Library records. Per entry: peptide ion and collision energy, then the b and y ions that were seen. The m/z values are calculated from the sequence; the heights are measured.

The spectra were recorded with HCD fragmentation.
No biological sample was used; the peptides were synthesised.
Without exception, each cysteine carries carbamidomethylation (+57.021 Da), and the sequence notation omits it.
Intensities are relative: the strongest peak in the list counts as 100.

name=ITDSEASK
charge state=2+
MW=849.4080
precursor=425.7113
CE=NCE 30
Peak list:
(147.113, 17) <y1>
(215.139, 18) <b2>
(234.145, 20) <y2>
(305.182, 20) <y3>
(434.225, 5) <y4>
(521.257, 30) <y5>
(636.284, 67) <y6>
(737.331, 100) <y7>
//

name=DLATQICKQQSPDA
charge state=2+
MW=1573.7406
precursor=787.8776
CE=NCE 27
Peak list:
(205.082, 4) <y2>
(229.118, 21) <b2>
(300.155, 19) <b3>
(302.135, 100) <y3>
(389.167, 30) <y4>
(401.203, 11) <b4>
(517.225, 4) <y5>
(529.262, 11) <b5>
(593.798, 4) <b10^2+>
(637.314, 6) <b11^2+>
(642.346, 12) <b6>
(673.822, 2) <y12^2+>
(773.379, 9) <y7>
(802.376, 3) <b7>
(930.471, 3) <b8>
(933.409, 27) <y8>
(1046.494, 18) <y9>
(1058.530, 7) <b9>
(1174.552, 8) <y10>
(1186.589, 19) <b10>
(1273.620, 23) <b11>
(1275.600, 4) <y11>
//

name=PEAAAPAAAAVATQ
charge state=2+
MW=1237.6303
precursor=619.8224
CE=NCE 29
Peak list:
(147.076, 90) <y1>
(227.103, 26) <b2>
(248.124, 100) <y2>
(298.140, 33) <b3>
(319.161, 24) <y3>
(369.177, 29) <b4>
(418.230, 7) <y4>
(440.214, 42) <b5>
(489.267, 6) <y5>
(537.267, 6) <b6>
(560.304, 4) <y6>
(608.304, 12) <b7>
(631.341, 1) <y7>
(679.341, 22) <b8>
(750.378, 24) <b9>
(799.431, 7) <y9>
(821.415, 44) <b10>
(870.468, 1) <y10>
(920.484, 15) <b11>
(991.521, 7) <b12>
(1092.568, 2) <b13>
//

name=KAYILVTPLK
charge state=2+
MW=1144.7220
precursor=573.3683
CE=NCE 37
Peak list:
(147.113, 31) <y1>
(200.139, 11) <b2>
(260.197, 14) <y2>
(295.189, 1) <b5^2+>
(344.723, 1) <b6^2+>
(357.250, 100) <y3>
(363.203, 10) <b3>
(395.247, 2) <b7^2+>
(443.773, 1) <b8^2+>
(458.297, 38) <y4>
(476.287, 11) <b4>
(557.366, 12) <y5>
(589.371, 11) <b5>
(670.450, 21) <y6>
(688.439, 8) <b6>
(783.534, 12) <y7>
(789.487, 10) <b7>
(886.540, 1) <b8>
(946.597, 16) <y8>
(999.624, 2) <b9>
(1017.634, 12) <y9>
//

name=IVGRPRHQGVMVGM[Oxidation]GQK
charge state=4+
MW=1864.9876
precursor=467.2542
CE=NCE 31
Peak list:
(147.113, 14) <y1>
(213.160, 2) <b2>
(268.628, 2) <y5^2+>
(270.181, 1) <b3>
(275.171, 2) <y2>
(315.523, 2) <b8^3+>
(318.163, 3) <y6^2+>
(332.193, 14) <y3>
(334.530, 13) <b9^3+>
(367.553, 8) <b10^3+>
(383.683, 1) <y7^2+>
(408.751, 3) <b7^2+>
(411.233, 1) <b11^3+>
(426.282, 1) <b4>
(444.256, 1) <b12^3+>
(463.263, 3) <b13^3+>
(472.780, 2) <b8^2+>
(479.228, 8) <y4>
(501.291, 51) <b9^2+>
(536.250, 55) <y5>
(550.825, 100) <b10^2+>
(551.952, 5) <y15^3+>
(584.975, 7) <y16^3+>
(616.346, 89) <b11^2+>
(635.318, 21) <y6>
(665.880, 4) <b12^2+>
(694.391, 12) <b13^2+>
(766.359, 5) <y7>
//

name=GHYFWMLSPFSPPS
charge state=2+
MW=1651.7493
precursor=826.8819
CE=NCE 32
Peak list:
(195.088, 5) <b2>
(203.103, 30) <y2>
(300.155, 100) <y3>
(358.151, 11) <b3>
(387.187, 6) <y4>
(505.219, 6) <b4>
(631.309, 4) <y6>
(691.299, 6) <b5>
(822.339, 13) <b6>
(935.423, 10) <b7>
(1022.455, 13) <b8>
//

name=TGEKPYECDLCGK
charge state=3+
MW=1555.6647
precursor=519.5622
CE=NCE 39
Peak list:
(147.113, 21) <y1>
(159.076, 47) <b2>
(204.134, 51) <y2>
(288.119, 10) <b3>
(364.165, 100) <y3>
(376.657, 3) <y6^2+>
(403.190, 2) <b7^2+>
(416.214, 7) <b4>
(477.249, 47) <y4>
(513.267, 3) <b5>
(571.236, 17) <y9^2+>
(592.276, 34) <y5>
(635.284, 9) <y10^2+>
(676.330, 15) <b6>
(728.316, 4) <y12^2+>
(752.307, 35) <y6>
(805.373, 7) <b7>
(881.349, 18) <y7>
(1044.412, 14) <y8>
(1080.430, 3) <b9>
(1141.465, 43) <y9>
//

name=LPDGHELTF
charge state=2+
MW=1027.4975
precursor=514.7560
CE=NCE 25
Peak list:
(166.086, 48) <y1>
(211.144, 6) <b2>
(267.134, 42) <y2>
(325.151, 6) <b6^2+>
(326.171, 2) <b3>
(380.218, 1) <y3>
(381.693, 13) <b7^2+>
(432.217, 31) <b8^2+>
(458.214, 100) <y8^2+>
(509.261, 1) <y4>
(520.251, 3) <b5>
(649.294, 24) <b6>
(703.341, 3) <y6>
(762.378, 40) <b7>
(818.368, 17) <y7>
(863.426, 31) <b8>
(915.421, 37) <y8>
//

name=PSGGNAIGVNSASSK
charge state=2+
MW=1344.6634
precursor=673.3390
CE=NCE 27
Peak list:
(147.113, 9) <y1>
(185.092, 18) <b2>
(234.145, 10) <y2>
(242.114, 5) <b3>
(299.135, 9) <b4>
(321.177, 13) <y3>
(392.214, 4) <y4>
(413.178, 11) <b5>
(479.246, 9) <y5>
(484.215, 28) <b6>
(593.289, 23) <y6>
(597.299, 29) <b7>
(624.813, 5) <y14^2+>
(654.321, 4) <b8>
(692.357, 10) <y7>
(749.379, 100) <y8>
(753.389, 7) <b9>
(862.463, 40) <y9>
(867.432, 2) <b10>
(933.500, 18) <y10>
(954.464, 1) <b11>
(1025.501, 2) <b12>
(1047.543, 6) <y11>
(1104.564, 5) <y12>
(1112.533, 2) <b13>
(1161.586, 20) <y13>
(1199.565, 1) <b14>
(1248.618, 18) <y14>
//

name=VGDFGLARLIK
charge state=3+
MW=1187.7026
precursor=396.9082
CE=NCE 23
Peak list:
(147.113, 3) <y1>
(157.097, 4) <b2>
(260.197, 1) <y2>
(272.124, 1) <b3>
(300.713, 1) <y5^2+>
(357.255, 1) <y6^2+>
(373.281, 1) <y3>
(385.766, 4) <y7^2+>
(408.722, 1) <b8^2+>
(459.300, 15) <y8^2+>
(465.264, 1) <b9^2+>
(476.214, 1) <b5>
(516.814, 20) <y9^2+>
(521.806, 1) <b10^2+>
(529.382, 1) <y4>
(545.324, 100) <y10^2+>
(600.419, 3) <y5>
(660.335, 1) <b7>
(713.503, 1) <y6>
(770.525, 4) <y7>
(917.593, 1) <y8>
(929.520, 1) <b9>
//